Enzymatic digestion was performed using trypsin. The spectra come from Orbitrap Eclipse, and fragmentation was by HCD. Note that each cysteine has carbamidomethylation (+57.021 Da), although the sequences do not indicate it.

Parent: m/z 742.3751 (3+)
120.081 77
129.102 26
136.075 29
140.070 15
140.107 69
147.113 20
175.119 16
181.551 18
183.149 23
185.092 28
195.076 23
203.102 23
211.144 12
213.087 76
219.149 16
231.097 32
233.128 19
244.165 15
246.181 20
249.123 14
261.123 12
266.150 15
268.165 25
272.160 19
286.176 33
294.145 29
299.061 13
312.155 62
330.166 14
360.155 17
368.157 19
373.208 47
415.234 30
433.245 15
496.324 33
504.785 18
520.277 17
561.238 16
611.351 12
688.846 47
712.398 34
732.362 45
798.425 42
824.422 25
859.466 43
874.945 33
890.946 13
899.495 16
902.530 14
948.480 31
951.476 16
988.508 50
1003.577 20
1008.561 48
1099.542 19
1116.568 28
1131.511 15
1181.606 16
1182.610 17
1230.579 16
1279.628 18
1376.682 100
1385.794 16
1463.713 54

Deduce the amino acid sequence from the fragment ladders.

Given a precursor m/z of 742.3751 and a charge of 3+, the neutral mass equals 2224.103 Da.

y series, C-terminal residue first, counted from water plus a proton (19.018):
y1 147.113: +128.095 = K
y2 246.181: +99.068 = V
y4 496.324: +250.143 = possibly H + L/I
y5 611.351: +115.027 = D
y6 712.398: +101.047 = T
y7 859.466: +147.068 = F
y8 988.508: +129.042 = E
y9 1116.568: +128.060 = Q
y10 1279.628: +163.060 = Y
y11 1376.682: +97.054 = P
y12 1463.713: +87.031 = S
Gap between the last y ion and the whole peptide (MH+): 761.40 = a stretch that the mass alone does not identify

b series, read from the N-terminus, beginning at a proton (1.007):
b2 231.097: +230.090 = possibly E + T, or M + V
b3 330.166: +99.069 = V

Between the cleavages of b 330.166 and y 1463.713, by the precursor mass: 432.24 = a stretch that the mass alone does not identify

These singly charged ions give only part of the sequence: <230.090>V<432.24>SPYQEFTD<250.143>VK.

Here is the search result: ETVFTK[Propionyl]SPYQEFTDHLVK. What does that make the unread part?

Gap 230.090 -> ET (230.090)
Gap 432.24 -> FTK[Propionyl] (432.237)
Gap 250.143 -> HL (250.143)
Its calculated mass is 2224.105 Da, and the precursor gives 2224.103.

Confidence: 90%
Interpreted peaks: 120.081 imm. F, 129.102 y1-H2O, 136.075 imm. Y, 147.113 y1, 185.092 internal-SP, 203.102 a2, 213.087 b2-H2O, 231.097 b2, 233.128 internal-PY-CO, 244.165 internal-K[Propionyl]S-CO, 246.181 y2, 249.123 internal-FT, 261.123 internal-PY, 268.165 internal-TK[Propionyl]-H2O, 272.160 internal-K[Propionyl]S, 286.176 internal-TK[Propionyl], 312.155 b3-H2O, 330.166 b3, 373.208 internal-TK[Propionyl]S, 415.234 internal-FTK[Propionyl]-H2O, 433.245 internal-FTK[Propionyl], 496.324 y4, 520.277 internal-FTK[Propionyl]S, 611.351 y5, 688.846 y11²⁺, 712.398 y6, 732.362 y12²⁺, 824.422 y13²⁺, 859.466 y7, 874.945 y14²⁺, 948.480 y15²⁺, 988.508 y8, 1099.542 y9-NH3, 1116.568 y9, 1279.628 y10, 1376.682 y11, 1463.713 y12